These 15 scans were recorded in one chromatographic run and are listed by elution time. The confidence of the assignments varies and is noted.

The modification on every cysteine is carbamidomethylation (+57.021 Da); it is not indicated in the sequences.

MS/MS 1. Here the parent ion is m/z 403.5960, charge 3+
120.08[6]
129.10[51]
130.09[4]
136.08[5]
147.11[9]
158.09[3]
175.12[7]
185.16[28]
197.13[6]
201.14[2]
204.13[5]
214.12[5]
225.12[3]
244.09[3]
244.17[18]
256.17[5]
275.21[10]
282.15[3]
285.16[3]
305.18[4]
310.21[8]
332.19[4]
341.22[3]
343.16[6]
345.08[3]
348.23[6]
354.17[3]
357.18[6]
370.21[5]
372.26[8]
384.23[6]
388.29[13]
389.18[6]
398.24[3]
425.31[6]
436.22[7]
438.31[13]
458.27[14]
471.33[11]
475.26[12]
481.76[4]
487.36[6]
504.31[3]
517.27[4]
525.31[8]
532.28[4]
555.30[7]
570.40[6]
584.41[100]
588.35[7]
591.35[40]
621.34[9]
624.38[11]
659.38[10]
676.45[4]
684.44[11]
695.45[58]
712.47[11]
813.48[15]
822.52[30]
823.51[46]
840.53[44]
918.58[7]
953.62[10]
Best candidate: GVVLQQPVLKK (firm, 99%)
Modified residues: none; Precursor error: +0.8 ppm; Species: Chlamydomonas reinhardtii; Precursor neutral mass: 1207.766 Da; Termini: one end was not made by the enzyme; Order taken from the database: G1-V3
Matched peaks:
129.10	a2
130.09	y1-NH3
147.11	y1
197.13	int PV
256.17	b3
275.21	y2
310.21	int PVL
341.22	int VLQ
354.17	int QQP
370.21	int LQQ
388.29	y3
438.31	int PVLK
487.36	y4
584.41	y5
695.45	y6-NH3
712.47	y6
823.51	y7-NH3
840.53	y7
953.62	y8

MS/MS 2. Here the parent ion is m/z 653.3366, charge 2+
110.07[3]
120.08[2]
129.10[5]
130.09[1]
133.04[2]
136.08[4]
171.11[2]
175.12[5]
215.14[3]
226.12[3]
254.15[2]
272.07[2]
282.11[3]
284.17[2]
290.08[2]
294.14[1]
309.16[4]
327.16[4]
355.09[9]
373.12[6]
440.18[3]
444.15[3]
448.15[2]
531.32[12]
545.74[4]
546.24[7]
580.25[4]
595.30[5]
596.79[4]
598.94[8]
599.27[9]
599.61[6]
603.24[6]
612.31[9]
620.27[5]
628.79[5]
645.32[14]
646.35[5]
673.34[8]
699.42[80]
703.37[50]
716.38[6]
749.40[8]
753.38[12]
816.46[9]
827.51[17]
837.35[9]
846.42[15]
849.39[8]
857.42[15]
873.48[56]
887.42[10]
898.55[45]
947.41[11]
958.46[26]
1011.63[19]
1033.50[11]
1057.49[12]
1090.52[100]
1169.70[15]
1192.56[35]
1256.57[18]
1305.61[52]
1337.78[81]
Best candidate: LTGCGLGDSAVVR at M+1 (firm, 99%)
Modified residues: only the fixed ones; Species: Chlamydomonas reinhardtii; Precursor neutral mass: 1304.659 Da (M+1 peak); Order taken from the database: L1-T2, S9-V12
Matched peaks:
133.04	immonium C(cam)
175.12	y1
215.14	b2
254.15	b3-H2O
531.32	y5
646.35	y6
703.37	y7
816.46	y8
873.48	y9
1033.50	y10
1090.52	y11

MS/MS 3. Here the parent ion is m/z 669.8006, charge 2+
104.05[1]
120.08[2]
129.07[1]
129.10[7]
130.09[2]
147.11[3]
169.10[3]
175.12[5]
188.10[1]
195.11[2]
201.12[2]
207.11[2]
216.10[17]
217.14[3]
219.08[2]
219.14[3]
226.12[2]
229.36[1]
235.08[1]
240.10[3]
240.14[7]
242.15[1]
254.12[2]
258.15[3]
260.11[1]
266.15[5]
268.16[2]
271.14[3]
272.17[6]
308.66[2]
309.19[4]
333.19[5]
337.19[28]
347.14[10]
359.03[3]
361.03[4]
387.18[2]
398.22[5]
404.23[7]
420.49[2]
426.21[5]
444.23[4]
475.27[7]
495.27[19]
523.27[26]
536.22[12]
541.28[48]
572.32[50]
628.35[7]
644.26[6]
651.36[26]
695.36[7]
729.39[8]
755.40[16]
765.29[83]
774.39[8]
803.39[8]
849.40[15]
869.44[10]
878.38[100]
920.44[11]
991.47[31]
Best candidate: TNMLLGGDNCSR at M+1 (firm, 99%)
Modified residues: only the fixed ones; Species: Chlamydomonas reinhardtii; Precursor neutral mass: 1337.587 Da (M+1 peak); Order taken from the database: T1-N2, G6-D8, N9-S11
Matched peaks:
104.05	immonium M
175.12	y1
188.10	a2
216.10	b2
347.14	b3
536.22	y4
765.29	y7
878.38	y8
991.47	y9

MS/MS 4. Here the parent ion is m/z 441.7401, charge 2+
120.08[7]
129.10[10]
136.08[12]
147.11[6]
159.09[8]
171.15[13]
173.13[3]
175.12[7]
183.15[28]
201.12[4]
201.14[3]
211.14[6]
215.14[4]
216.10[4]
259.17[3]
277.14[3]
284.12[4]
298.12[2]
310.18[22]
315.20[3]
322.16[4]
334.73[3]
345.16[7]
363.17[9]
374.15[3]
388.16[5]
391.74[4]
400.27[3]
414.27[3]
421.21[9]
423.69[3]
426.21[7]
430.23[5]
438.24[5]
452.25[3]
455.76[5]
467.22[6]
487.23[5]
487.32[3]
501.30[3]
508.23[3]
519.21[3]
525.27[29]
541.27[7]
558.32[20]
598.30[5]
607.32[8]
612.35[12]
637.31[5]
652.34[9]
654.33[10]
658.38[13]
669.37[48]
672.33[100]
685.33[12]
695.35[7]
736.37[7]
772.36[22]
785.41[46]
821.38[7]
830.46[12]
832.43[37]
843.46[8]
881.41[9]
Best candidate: PIFSQYK (firm, 99%)
Modified residues: none; Precursor error: +1.1 ppm; Species: Chlamydomonas reinhardtii; Precursor neutral mass: 881.466 Da; Termini: one end was not made by the enzyme; Order taken from the database: none
Matched peaks:
120.08	immonium F
129.10	y1-H2O
136.08	immonium Y
147.11	y1
183.15	a2
211.14	b2
216.10	int SQ
310.18	y2
345.16	int FSQ-H2O
363.17	int FSQ
421.21	y3-NH3
438.24	y3
525.27	y4
654.33	y5-H2O
672.33	y5
736.37	b6
785.41	y6

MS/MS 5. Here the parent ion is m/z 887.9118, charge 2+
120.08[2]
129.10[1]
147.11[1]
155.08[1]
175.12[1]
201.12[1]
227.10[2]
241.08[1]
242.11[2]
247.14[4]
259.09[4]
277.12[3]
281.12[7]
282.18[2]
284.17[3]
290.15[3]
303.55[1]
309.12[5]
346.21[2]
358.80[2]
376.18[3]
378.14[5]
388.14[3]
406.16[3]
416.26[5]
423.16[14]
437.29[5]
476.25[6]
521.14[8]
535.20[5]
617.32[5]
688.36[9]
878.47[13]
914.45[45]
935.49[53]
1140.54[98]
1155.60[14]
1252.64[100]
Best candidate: VFEEEPEPEAAAEAGAK at M+1 (firm, 99%)
Modified residues: none; Species: Chlamydomonas reinhardtii; Precursor neutral mass: 1773.809 Da (M+1 peak); Order taken from the database: V1-F2, P6-E7, P8-E9, A11-E13, A14-A16
Matched peaks:
120.08	immonium F
129.10	y1-H2O
147.11	y1
201.12	y2-NH3
247.14	b2
346.21	y4
376.18	b3
406.16	int FEE
535.20	int FEEE
617.32	y7
688.36	y8
914.45	y10
1140.54	y12

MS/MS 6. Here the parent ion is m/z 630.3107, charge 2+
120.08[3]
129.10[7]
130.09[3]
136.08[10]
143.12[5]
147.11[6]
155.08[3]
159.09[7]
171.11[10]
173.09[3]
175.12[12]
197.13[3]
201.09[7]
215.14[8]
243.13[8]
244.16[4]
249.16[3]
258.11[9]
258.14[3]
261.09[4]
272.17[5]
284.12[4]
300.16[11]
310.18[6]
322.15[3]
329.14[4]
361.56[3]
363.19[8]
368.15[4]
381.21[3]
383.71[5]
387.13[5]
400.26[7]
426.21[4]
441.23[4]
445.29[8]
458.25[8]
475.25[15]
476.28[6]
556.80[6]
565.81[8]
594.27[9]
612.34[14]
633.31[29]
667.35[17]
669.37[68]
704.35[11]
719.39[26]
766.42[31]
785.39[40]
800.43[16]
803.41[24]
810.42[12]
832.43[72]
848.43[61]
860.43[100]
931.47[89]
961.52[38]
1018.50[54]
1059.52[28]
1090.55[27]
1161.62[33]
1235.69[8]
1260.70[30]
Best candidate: AEGAAGGLSAGWGR (firm, 99%)
Modified residues: none; Precursor error: +1.1 ppm; Species: Chlamydomonas reinhardtii; Precursor neutral mass: 1258.607 Da; Order taken from the database: A1-E2, G7-L8, S9-A10, G11-G13
Matched peaks:
159.09	immonium W
173.09	a2
175.12	y1
201.09	b2
258.11	b3
329.14	b4
475.25	y4
633.31	y6
785.39	b10
803.41	y8
860.43	y9
931.47	y10
1059.52	y12

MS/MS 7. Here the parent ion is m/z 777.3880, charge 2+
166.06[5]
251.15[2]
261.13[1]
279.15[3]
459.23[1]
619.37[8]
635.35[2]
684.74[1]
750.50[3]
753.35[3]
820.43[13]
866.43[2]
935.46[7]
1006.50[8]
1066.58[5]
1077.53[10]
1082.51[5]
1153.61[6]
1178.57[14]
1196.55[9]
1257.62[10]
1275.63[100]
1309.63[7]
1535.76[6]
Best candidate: DKLNSELSEFSQR at M+1 (good, 90%)
Modified residues: none; Species: Chlamydomonas reinhardtii; Precursor neutral mass: 1552.761 Da (M+1 peak); Order taken from the database: D1-K2, S5-L7, S8-R13
Matched peaks:
753.35	y6
1082.51	y9
1196.55	y10
1309.63	y11

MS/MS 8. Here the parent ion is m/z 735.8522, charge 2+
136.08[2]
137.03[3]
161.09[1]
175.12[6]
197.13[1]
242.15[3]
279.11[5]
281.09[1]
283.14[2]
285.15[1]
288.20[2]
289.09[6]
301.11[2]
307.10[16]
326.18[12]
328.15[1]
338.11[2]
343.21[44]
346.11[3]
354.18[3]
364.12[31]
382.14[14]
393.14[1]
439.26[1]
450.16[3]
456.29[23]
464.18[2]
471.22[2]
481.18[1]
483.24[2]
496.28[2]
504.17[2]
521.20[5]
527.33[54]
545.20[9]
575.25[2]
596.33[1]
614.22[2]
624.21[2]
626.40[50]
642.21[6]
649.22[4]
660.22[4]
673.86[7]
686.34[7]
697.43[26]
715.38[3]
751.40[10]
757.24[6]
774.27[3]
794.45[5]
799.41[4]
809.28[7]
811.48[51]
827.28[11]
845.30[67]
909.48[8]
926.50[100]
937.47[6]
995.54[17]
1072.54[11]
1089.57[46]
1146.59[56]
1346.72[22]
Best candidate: none found
Precursor neutral mass: 1469.690 Da

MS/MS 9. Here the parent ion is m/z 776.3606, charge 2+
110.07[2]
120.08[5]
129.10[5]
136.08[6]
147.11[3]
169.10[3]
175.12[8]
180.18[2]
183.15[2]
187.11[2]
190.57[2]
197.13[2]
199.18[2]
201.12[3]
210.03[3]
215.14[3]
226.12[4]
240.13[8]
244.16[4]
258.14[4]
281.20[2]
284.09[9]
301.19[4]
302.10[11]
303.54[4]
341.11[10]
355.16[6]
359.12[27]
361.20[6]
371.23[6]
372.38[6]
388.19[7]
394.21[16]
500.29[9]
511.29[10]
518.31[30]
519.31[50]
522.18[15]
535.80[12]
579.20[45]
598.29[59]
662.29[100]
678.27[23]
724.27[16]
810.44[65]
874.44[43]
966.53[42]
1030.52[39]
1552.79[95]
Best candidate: (fo)-ESGGYGVIVPQM(ox)RD (tentative, 40%)
Precursor neutral mass: 1550.707 Da
Matched peaks:
136.08	immonium Y
284.09	b3-H2O
302.10	b3
341.11	b4-H2O
359.12	b4
522.18	b5
579.20	b6
598.29	y5-CH4SO
662.29	y5
678.27	b7
810.44	y7-CH4SO
874.44	y7
966.53	y9-CH4SO
1030.52	y9

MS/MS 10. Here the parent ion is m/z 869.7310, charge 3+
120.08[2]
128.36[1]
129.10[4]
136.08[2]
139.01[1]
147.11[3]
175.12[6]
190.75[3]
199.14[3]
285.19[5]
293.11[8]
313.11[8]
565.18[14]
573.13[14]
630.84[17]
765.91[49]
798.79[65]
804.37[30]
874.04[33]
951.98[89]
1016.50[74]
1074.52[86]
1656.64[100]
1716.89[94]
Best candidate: ESNEDEGEGEGGGVSTTDALDLLRR at M+1 (good, 90%)
Modified residues: none; Species: Chlamydomonas reinhardtii; Precursor neutral mass: 2606.171 Da (M+1 peak); Order taken from the database: E1-D5, G7-E8, G9-E10, G11-R24
Matched peaks:
175.12	y1
313.11	b3-H2O
765.91	y15++
951.98	y19++
1016.50	y20++
1716.89	y17

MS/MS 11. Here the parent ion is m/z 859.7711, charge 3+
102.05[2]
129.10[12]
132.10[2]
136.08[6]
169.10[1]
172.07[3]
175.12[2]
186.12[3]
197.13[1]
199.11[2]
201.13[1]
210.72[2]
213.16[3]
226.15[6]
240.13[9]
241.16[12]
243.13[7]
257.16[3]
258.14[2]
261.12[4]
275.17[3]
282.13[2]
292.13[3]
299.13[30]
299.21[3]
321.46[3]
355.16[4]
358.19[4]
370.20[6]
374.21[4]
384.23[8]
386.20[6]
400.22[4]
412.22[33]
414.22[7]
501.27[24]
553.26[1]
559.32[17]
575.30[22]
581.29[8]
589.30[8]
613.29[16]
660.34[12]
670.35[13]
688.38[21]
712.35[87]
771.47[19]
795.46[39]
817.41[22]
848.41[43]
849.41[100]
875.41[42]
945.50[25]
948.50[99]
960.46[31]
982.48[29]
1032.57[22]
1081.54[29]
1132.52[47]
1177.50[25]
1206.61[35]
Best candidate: (fo)-VLEPKEEEVYQEKPYIGKEEL (speculative, 35%)
Precursor neutral mass: 2576.291 Da
Matched peaks:
102.05	immonium E
132.10	y1
136.08	immonium Y
213.16	a2
241.16	b2
243.13	y2-H2O
299.21	int IGK
370.20	b3
374.21	int PYI
386.20	int QEK
501.27	y4-NH3
559.32	int PYIGK
575.30	y5
688.38	y6
948.50	y8
982.48	b8
1081.54	b9

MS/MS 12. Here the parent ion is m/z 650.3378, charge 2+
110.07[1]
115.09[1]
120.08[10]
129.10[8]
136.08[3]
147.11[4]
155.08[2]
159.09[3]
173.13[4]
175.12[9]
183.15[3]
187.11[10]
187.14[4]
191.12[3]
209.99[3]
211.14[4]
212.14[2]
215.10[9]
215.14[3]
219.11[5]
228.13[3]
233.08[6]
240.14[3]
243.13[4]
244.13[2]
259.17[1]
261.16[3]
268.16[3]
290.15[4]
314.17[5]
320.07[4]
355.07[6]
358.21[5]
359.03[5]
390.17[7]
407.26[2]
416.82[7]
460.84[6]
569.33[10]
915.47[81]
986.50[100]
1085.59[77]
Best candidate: unidentified
Precursor neutral mass: 1298.661 Da

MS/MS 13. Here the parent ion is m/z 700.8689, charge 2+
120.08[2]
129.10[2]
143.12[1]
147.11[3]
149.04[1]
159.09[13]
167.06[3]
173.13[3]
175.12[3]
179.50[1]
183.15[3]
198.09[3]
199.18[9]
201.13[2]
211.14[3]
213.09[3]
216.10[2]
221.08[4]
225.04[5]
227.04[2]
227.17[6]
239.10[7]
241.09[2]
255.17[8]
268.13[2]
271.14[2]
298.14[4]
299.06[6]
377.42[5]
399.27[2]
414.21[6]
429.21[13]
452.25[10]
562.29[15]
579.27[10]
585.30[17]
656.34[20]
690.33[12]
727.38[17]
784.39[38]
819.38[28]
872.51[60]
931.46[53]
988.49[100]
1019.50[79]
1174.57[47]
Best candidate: LLWGFGAAGVQD(-h2o)GK (good, 85%)
Modified residues: dehydration on D12; Precursor error: -1.1 ppm; Species: Chlamydomonas reinhardtii; Precursor neutral mass: 1399.723 Da; Order taken from the database: G9-V10, Q11-G13
Matched peaks:
120.08	immonium F
129.10	y1-H2O
147.11	y1
159.09	immonium W
199.18	a2
227.17	b2
429.21	y4
579.27	y12-NH3++
585.30	y6
656.34	y7
727.38	y8
784.39	y9
931.46	y10
988.49	y11
1174.57	y12

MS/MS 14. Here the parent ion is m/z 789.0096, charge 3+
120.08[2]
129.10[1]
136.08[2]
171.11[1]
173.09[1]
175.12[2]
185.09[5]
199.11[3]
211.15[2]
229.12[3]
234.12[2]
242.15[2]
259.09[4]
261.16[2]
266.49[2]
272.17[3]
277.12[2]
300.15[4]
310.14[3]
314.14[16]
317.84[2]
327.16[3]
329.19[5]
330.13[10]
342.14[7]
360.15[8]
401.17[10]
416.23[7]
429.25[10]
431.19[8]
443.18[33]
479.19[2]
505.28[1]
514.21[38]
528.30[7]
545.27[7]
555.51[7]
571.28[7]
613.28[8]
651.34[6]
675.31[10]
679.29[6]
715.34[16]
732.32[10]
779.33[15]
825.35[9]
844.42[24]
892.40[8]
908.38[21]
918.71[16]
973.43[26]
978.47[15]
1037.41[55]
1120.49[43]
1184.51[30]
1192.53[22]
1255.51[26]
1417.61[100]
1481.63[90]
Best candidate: (ac)-AAEEAVEAAPEAFEESM(ox)ESGPR (good, 90%)
Modified residues: acetylation on the N-terminus and oxidation on M17; Precursor error: +0.3 ppm; Species: Chlamydomonas reinhardtii; Precursor neutral mass: 2364.007 Da; Order taken from the database: A1-A2, E7-A9, P10-E11, S16-M17
Matched peaks:
120.08	immonium F
171.11	int AV
175.12	y1
185.09	b2
229.12	int VE
259.09	int EE
272.17	y2
277.12	int FE
300.15	int EAV
314.14	b3
329.19	y3
330.13	int AEE
401.17	int AEEA
416.23	y4
443.18	b4
514.21	b5
545.27	y5
613.28	b6
715.34	y7-CH4SO
732.32	y13-H2O++
779.33	y7
908.38	y8
973.43	y9-CH4SO
1037.41	y9
1120.49	y10-CH4SO
1184.51	y10
1255.51	y11
1481.63	y13

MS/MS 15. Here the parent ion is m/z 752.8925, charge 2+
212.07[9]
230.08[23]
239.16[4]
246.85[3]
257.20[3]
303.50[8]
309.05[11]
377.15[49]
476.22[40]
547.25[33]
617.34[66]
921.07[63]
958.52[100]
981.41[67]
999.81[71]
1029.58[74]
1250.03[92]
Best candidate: (fo)-GSGFVAVEIPFTPR (tentative, 40%)
Precursor neutral mass: 1503.770 Da
Matched peaks:
212.07	b3-H2O
230.08	b3
377.15	b4
476.22	b5
547.25	b6
617.34	y5
1029.58	y9

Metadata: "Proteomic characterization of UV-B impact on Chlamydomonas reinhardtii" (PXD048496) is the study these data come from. Sampled organism(s): Chlamydomonas reinhardtii. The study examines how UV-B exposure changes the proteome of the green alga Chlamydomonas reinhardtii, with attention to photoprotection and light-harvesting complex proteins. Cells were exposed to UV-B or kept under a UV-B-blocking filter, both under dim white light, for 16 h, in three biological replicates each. Recorded for this sample: material: cells, membrane-enriched pellet; treatment: control (UV-B blocked); time: 16 h; medium: High Salt Medium. Digested with trypsin. Instrument of acquisition: Q Exactive HF.